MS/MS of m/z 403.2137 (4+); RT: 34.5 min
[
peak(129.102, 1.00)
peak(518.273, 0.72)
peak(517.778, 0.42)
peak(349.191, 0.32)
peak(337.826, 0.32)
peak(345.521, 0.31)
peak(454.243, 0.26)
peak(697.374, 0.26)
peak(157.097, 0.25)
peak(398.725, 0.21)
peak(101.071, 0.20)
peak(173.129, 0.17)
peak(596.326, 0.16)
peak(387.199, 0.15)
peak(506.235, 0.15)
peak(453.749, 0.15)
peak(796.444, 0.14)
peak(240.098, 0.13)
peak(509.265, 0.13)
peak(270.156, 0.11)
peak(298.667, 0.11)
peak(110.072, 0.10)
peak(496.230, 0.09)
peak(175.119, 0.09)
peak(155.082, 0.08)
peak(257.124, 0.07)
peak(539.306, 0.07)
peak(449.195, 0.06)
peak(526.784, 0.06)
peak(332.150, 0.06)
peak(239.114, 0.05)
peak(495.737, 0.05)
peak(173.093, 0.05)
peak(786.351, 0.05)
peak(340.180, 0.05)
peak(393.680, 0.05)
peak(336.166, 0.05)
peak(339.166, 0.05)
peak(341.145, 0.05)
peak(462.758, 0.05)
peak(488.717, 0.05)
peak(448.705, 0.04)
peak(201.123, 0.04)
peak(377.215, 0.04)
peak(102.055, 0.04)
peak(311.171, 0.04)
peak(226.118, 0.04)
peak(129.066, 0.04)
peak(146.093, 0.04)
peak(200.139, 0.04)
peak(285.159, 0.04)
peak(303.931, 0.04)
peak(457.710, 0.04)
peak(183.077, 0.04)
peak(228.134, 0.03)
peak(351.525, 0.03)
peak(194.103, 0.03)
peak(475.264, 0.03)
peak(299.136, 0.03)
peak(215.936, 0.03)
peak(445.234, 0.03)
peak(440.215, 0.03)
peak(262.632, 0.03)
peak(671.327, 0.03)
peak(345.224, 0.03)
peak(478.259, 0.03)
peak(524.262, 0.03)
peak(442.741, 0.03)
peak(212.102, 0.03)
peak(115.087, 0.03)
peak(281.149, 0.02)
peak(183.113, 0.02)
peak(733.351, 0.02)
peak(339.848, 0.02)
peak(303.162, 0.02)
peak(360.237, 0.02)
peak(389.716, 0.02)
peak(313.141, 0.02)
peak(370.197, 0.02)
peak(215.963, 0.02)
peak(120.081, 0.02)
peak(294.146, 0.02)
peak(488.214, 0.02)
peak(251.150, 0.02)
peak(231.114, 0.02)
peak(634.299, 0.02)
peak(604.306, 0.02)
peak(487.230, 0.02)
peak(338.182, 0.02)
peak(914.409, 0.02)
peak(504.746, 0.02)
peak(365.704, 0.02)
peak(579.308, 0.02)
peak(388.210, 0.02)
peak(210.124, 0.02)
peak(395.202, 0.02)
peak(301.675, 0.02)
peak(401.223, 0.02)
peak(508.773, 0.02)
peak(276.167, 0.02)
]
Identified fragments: 175.119 y1, 276.167 y2, 377.215 y3, 478.259 y4, 579.308 y5, 251.150 b2, 388.210 b3, 301.675 b5^2+, 365.704 b6^2+, 401.223 b7^2+, 370.197 b3-H2O, 442.741 b8-H2O^2+, 101.071 Imm-Q, 102.055 Imm-E, 110.072 Imm-H
ID: HIHITQATETTTTR
ID confidence: highly likely
Calculated mass: 1608.8220 Da
Precursor mass error: +2.3 ppm
Explained intensity: 8%
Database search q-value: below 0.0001
Protein's organism: Mus musculus
Precursor neutral mass: 1608.826 Da
Apparently also in the isolation window: GVQQVTGHGGLR [z=3] - 157.097 b2, 345.224 y3, 539.306 y5, 596.326 y6, 697.374 y7, 796.444 y8

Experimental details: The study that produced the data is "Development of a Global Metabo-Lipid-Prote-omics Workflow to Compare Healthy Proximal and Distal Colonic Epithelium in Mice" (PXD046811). Sampled organism(s): Mus musculus. Conditions of this sample: genotype: wild type; health: healthy. Protein digestion was performed with trypsin. Which instrument and fragmentation? Q Exactive HF-X and HCD.